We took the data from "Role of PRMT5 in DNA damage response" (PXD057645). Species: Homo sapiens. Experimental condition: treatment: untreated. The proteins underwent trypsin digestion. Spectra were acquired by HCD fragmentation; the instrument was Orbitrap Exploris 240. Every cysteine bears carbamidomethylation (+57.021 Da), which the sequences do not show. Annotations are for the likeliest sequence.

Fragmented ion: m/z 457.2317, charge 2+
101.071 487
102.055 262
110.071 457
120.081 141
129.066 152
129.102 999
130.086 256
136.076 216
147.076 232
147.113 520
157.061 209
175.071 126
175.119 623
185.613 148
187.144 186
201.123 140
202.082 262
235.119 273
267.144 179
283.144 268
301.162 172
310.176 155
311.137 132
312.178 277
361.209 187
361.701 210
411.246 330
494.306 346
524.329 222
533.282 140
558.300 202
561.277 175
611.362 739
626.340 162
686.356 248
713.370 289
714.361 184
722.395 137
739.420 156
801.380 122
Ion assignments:
y1 147.113
y4 494.306
b2 202.082
y1-H2O 129.102
y1-NH3 130.086
imm. H 110.071
Assignment: SNAM[+15.9949]PHIK - 90%
Chemical formula: C38H64N12O12S | Theoretical neutral mass: 912.4487 Da | Precursor error: +0.1 ppm | Backbone bonds with an ion: 3 of 7 | From protein: Tyrosyl-DNA phosphodiesterase 1 (TDP1, Q9NUW8) | Taxon: Homo sapiens | Neutral mass: 912.449 Da | Order not shown by the fragments: S1-N2, A3-M4, P5-I7